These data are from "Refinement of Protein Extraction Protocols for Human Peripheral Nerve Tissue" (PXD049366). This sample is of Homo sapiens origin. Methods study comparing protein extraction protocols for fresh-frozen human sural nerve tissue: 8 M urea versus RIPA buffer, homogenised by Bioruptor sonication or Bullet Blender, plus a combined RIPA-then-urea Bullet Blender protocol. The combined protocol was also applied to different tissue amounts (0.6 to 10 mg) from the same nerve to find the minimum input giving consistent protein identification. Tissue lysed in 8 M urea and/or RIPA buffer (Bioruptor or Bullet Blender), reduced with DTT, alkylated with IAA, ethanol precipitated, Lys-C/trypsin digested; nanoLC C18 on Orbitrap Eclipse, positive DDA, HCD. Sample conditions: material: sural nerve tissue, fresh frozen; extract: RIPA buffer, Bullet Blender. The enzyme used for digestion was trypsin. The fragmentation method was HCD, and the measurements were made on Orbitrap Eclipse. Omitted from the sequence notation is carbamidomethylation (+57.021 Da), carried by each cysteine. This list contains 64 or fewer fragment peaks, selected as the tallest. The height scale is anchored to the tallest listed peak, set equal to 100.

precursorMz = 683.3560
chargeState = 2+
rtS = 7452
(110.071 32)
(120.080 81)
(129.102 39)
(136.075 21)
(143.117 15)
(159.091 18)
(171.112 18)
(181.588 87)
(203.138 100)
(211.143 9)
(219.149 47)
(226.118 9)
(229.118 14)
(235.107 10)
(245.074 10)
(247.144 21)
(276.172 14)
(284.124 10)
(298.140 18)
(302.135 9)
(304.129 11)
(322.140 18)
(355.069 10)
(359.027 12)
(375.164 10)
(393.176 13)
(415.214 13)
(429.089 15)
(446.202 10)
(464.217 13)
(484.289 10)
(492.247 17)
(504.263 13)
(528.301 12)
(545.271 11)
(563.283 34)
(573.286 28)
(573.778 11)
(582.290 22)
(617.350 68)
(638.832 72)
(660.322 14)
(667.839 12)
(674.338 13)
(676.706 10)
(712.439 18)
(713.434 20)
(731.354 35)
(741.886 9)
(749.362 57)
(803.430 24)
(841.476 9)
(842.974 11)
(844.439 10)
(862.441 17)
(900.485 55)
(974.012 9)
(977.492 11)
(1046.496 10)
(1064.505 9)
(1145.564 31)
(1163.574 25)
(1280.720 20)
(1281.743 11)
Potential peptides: {"VASYAAWIDSVLA": 0.99}
Molecular formula: C64H96N14O19
Error: -0.1 ppm
Intensity explained: 41%
Bonds covered: 7 of 12
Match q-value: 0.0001
Taxon: Homo sapiens
Measured neutral mass: 1364.697 Da
Stretches of unproven order: V1-A2, S3-A5, D9-S10, L12-A13
Explained peaks:
  203.138 y2
  504.263 y5
  617.350 y6
  803.430 y7
  171.112 b2
  492.247 b5
  563.283 b6
  749.362 b7
  862.441 b8
  1064.505 b10
  1163.574 b11
  545.271 b6-H2O
  731.354 b7-H2O
  844.439 b8-H2O
  1046.496 b10-H2O
  1145.564 b11-H2O
  143.117 a2
  284.124 DSV-H2O internal
  302.135 DSV internal
  304.129 ASY-H2O internal
  322.140 ASY internal
  393.176 ASYA internal
  136.075 Y immonium
  159.091 W immonium